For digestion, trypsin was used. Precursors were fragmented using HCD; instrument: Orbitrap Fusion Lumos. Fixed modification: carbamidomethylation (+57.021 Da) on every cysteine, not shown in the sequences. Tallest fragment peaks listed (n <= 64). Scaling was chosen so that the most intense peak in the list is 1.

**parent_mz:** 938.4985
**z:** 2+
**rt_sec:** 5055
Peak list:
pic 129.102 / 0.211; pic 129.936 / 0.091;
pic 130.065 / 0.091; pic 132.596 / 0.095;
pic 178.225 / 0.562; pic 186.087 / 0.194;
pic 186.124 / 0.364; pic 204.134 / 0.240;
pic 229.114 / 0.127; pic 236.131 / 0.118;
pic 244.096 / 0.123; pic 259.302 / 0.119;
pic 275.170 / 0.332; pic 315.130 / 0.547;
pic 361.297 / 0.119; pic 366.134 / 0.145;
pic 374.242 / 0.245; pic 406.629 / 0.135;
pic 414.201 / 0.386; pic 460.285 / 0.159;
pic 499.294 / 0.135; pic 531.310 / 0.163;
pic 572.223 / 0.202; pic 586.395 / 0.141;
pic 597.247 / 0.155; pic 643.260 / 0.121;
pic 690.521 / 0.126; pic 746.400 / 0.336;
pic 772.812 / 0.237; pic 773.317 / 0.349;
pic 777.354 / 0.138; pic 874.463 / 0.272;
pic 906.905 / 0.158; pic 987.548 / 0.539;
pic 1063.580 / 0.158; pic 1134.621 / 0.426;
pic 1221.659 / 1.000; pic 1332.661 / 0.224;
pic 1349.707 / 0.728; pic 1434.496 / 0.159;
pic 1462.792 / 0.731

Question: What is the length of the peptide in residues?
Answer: The peptide has 17 residues.

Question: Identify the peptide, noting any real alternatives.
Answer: ANEVLQSFLQSQAALEK (confident)

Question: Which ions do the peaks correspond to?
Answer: 129.102 = y1-H2O | 186.087 = b2 | 315.130 = b3 | 414.201 = b4 | 460.285 = y4 | 531.310 = y5 | 746.400 = y7 | 874.463 = y8 | 987.548 = y9 | 1134.621 = y10 | 1221.659 = y11 | 1332.661 = y12-NH3 | 1349.707 = y12 | 1462.792 = y13

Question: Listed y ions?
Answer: y4, y5, y7, y8, y9, y10, y11, y12 and y13.

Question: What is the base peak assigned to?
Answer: m/z: 1221.659 | Ion: y11 | Description: the last 11 residues (SFLQSQAALEK), charge 1+

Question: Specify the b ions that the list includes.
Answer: b2, b3 and b4.

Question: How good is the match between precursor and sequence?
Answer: Compared with the calculated m/z (938.4942), the error amounts to +4.6 ppm.